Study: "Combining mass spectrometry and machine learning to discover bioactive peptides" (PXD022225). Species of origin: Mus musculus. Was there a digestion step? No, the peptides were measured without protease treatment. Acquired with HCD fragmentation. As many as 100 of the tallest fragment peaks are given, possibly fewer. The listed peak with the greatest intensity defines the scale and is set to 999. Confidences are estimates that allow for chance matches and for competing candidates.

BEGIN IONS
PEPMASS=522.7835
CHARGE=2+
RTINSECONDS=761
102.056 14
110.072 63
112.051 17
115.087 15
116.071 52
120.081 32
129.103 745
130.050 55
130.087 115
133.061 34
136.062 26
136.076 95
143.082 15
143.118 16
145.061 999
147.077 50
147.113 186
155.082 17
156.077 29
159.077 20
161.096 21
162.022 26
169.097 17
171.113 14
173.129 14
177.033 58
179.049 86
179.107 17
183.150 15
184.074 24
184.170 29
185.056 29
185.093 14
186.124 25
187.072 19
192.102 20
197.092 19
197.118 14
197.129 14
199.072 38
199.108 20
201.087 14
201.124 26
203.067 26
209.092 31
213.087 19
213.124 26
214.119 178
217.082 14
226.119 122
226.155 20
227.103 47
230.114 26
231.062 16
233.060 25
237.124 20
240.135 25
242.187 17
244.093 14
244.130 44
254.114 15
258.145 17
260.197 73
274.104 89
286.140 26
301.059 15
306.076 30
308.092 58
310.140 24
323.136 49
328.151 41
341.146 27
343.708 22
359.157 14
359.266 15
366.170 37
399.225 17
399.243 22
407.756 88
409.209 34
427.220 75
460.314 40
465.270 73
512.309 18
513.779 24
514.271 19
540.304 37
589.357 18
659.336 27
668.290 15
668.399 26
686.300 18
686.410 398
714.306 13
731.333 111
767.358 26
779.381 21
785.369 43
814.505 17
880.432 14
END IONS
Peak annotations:
y1-H2O	129.103
y6	686.410
y1	147.113
y1-NH3	130.087
y7++	407.756
internal-PETV	427.220
y8++	465.270
y2	260.197
b7	785.369
internal-PET	328.151
y4	460.314
internal-PETVI	540.304
b3-H2O	341.146
b7-H2O	767.358
a2	203.067
y6-H2O	668.399
p-H2O++	513.779
internal-PET-H2O	310.140
y7-NH3++	399.243
y6++	343.708
p-NH3++	514.271
y5	589.357
b6	686.300
y7	814.505
y2-H2O	242.187
b2	231.062
y3	359.266
b6-H2O	668.290
b3	359.157
immonium E	102.056
Suggested sequence: DDKPETVIK (confidence 0.99)
PTMs: none
Formula: C45H77N11O17
Mass error: +2.4 ppm
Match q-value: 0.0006
Protein match: GTP:AMP phosphotransferase AK3, mitochondrial (Ak3, Q9WTP7)
Position in protein: 163-171
Organism: Mus musculus
Precursor neutral mass: 1043.552 Da
Order not fixed by the main ion series: none